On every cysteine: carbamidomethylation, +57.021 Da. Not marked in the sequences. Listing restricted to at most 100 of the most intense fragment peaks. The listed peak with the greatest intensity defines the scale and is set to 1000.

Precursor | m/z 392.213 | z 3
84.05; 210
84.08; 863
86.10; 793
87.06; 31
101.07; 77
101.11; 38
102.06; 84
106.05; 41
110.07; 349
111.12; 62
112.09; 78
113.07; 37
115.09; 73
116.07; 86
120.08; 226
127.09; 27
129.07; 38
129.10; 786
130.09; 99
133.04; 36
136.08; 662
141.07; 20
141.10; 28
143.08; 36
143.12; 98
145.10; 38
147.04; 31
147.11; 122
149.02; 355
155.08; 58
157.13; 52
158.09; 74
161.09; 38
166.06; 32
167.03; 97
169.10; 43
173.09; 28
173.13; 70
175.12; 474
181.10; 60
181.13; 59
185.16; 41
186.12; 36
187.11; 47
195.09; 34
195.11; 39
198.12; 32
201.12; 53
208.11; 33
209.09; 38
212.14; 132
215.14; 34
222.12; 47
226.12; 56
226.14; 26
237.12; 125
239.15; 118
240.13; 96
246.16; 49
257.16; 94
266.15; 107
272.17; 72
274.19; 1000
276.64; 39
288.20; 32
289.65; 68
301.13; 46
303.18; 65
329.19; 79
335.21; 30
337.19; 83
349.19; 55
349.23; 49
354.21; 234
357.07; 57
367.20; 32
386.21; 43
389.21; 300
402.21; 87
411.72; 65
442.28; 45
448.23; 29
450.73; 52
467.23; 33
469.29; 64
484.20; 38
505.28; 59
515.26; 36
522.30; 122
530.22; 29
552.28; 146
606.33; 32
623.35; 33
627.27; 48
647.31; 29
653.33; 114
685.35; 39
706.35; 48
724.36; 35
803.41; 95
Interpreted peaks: 175.12 (y1 +R), 274.19 (y2 +V), 389.21 (y3 +D), 195.11 (y3^2), 552.28 (y4 +Y), 276.64 (y4^2), 653.33 (y5 +T), 724.36 (y6 +A), 257.16 (b2 +KQ), 354.21 (b3 +P), 226.14 (b4^2 +P), 522.30 (b5 +A), 623.35 (b6 +T), 158.09 (y1-17), 706.35 (y6-18), 803.41 (y7-18), 402.21 (y7-18^2), 450.73 (y8-18^2), 239.15 (b2-18), 240.13 (b2-17), 337.19 (b3-17), 169.10 (b3-17^2), 505.28 (b5-17), 606.33 (b6-17), 101.11 (a1), 386.21 (precursor-18^3), 266.15 (int. PPA), 367.20 (int. PPAT), 84.05 (Imm-Q-17), 84.08 (Imm-K-17), 101.07 (Imm-Q), 112.09 (Imm-R-17), 136.08 (Imm-Y)
Likeliest peptide: KQPPATYDVR - almost certain
Chemical formula: C52H83N15O16
Calculated monoisotopic mass: 1173.6142 Da
Matched intensity: 49%
Bonds covered: 8 of 9
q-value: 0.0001
Neutral mass: 1173.617 Da
Order not shown by the fragments: K1-Q2

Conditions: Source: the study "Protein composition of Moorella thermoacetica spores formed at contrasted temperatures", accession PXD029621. Species of origin: Moorella thermoacetica ATCC 39073. Protein digestion was performed with trypsin. Instrument used: Exactive Plus. Fragmentation used: HCD.